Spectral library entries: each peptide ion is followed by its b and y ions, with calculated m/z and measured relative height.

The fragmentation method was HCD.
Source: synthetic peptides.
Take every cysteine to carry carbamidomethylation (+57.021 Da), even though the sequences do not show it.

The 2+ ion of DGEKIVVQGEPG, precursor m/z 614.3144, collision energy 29
<pre>
173.0921: 999 (y2)
302.1347: 20 (y3)
430.1932: 20 (b4)
435.2400: 20 (b8++)
463.7507: 20 (b9++)
487.2147: 10 (y5)
543.2773: 50 (b5)
642.3457: 80 (b6)
741.4141: 90 (b7)
869.4727: 40 (b8)
926.4942: 30 (b9)
1055.5367: 210 (b10)
</pre>

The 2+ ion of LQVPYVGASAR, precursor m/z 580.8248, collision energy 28
<pre>
242.1499: 699 (b2)
341.2183: 160 (b3)
410.7192: 130 (y8++)
460.2534: 100 (y9++)
461.2467: 60 (y5)
560.3151: 40 (y6)
723.3784: 30 (y7)
820.4312: 999 (y8)
919.4996: 260 (y9)
</pre>

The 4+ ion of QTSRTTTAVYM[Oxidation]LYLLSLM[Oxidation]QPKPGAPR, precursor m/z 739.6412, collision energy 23
<pre>
555.2829: 250 (b10++)
555.8080: 250 (y10++)
599.3240: 749 (y11++)
628.8006: 500 (b11++)
655.8661: 874 (y12++)
670.6899: 125 (y17+++)
685.3427: 375 (b12++)
712.4081: 874 (y13++)
766.8743: 125 (b13++)
793.9398: 999 (y14++)
823.4163: 125 (b14++)
847.4268: 250 (b8)
850.4894: 375 (y8)
895.4644: 125 (b24+++)
923.9995: 125 (y16++)
946.4952: 375 (b9)
</pre>